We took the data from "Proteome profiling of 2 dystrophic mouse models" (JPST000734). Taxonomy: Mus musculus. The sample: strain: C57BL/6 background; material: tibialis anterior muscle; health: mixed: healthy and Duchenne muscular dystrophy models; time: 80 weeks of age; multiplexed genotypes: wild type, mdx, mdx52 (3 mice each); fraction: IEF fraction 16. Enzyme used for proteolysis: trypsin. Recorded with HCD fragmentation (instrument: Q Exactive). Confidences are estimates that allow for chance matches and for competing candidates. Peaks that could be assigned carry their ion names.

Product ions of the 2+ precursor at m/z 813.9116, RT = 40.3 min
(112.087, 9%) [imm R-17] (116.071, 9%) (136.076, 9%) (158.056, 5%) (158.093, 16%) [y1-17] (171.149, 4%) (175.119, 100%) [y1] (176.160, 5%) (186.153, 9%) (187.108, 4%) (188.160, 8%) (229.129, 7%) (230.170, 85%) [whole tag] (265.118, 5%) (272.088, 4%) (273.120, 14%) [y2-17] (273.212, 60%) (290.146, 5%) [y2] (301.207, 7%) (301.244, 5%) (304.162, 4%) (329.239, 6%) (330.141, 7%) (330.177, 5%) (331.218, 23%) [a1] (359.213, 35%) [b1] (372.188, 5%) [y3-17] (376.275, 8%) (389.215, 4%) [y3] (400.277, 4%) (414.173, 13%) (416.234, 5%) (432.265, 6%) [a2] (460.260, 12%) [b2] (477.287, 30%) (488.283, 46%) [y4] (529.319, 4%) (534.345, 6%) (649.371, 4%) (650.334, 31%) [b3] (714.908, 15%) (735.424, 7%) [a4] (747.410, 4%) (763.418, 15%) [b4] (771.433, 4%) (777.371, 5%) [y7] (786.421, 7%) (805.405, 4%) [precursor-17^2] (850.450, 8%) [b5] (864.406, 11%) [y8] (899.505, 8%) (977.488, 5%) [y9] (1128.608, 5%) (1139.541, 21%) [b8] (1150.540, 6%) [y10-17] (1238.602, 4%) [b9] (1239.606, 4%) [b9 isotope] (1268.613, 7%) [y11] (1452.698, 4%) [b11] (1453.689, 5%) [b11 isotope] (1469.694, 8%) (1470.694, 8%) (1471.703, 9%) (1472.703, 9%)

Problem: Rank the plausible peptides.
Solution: (tmt)-ETW(kyn)LSSSDVVDR
Chance of being right: 0.90

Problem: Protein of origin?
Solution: Cardiomyopathy-associated protein 5 (Cmya5, Q70KF4), residues 2164 to 2175.